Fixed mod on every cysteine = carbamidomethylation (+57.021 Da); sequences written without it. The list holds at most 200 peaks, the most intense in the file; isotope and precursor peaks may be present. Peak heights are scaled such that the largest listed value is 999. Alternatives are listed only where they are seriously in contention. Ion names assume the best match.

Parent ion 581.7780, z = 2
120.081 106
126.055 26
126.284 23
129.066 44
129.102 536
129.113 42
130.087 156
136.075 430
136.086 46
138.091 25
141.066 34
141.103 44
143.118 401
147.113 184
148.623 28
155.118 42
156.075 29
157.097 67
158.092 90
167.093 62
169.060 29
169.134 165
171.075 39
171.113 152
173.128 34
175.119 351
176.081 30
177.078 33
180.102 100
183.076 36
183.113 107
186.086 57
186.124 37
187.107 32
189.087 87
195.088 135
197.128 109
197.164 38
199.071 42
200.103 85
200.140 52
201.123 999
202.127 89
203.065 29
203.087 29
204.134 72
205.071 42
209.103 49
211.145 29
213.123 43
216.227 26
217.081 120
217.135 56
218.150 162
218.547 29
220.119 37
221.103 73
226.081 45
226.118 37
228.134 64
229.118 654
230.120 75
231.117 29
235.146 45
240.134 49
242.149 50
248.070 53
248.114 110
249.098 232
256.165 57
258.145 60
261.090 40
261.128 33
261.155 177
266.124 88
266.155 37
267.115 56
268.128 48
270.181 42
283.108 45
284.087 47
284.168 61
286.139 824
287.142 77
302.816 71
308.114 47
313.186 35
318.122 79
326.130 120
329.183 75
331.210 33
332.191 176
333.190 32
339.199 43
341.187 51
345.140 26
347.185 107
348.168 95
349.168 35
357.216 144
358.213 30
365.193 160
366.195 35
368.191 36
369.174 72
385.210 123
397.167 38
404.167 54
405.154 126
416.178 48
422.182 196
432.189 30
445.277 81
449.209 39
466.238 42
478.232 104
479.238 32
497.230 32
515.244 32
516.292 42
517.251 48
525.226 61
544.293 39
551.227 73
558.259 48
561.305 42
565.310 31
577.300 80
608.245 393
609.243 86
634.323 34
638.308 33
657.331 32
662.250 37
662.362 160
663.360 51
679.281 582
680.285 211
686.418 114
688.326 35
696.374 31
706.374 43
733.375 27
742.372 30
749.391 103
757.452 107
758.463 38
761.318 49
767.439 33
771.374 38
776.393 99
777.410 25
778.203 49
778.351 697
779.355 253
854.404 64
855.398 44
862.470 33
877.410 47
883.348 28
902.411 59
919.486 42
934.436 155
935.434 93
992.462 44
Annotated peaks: y1 +R = 175.119, y3 +SC = 422.182, y4 +E = 551.227, y5 +G = 608.245, y6 +A = 679.281, y7 +V = 778.351, y8 +V = 877.410, y9 +G = 934.436, b2 +DL = 229.118, b3 +G = 286.139, b4 +V = 385.210, y1-NH3 = 158.092, y2-NH3 = 318.122, y3-H2O = 404.167, y3-NH3 = 405.154, y6-NH3 = 662.250, y7-NH3 = 761.318, b3-H2O = 268.128, a2 = 201.123, a3 = 258.145, a4 = 357.216, internal-AG = 129.066, internal-GV-CO = 129.102, internal-LG-CO = 143.118, internal-GV = 157.097, internal-LG = 171.113, internal-ES-CO = 189.087, internal-ES-H2O = 199.071, internal-ES = 217.081, internal-VAG = 228.134, internal-SC = 248.070, internal-GVV = 256.165, internal-LGV = 270.181, internal-AGES = 345.140, imm. R = 129.113, a2 isotope = 202.127, b2 isotope = 230.120, b3 isotope = 287.142, y5 isotope = 609.243, y6 isotope = 680.285, y7 isotope = 779.355, y9 isotope = 935.434
Best hit: DLGVVAGESCR, probability 0.99
Calculated monoisotopic mass: 1161.5448 Da; Share of listed intensity explained: 52%; Bond coverage: 8 of 10; Taxon: Proteus mirabilis; Measured neutral mass: 1161.541 Da; Order taken from the database: D1-L2, S9-C10

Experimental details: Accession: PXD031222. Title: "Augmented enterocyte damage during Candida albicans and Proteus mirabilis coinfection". Organisms in this study: Candida albicans and Proteus mirabilis HI4320. Recorded for this sample: strain: HI4320; medium: KBM cell culture medium; treatment: none (unconditioned medium); time: 5 h. Enzyme: trypsin. Measured on Q Exactive HF.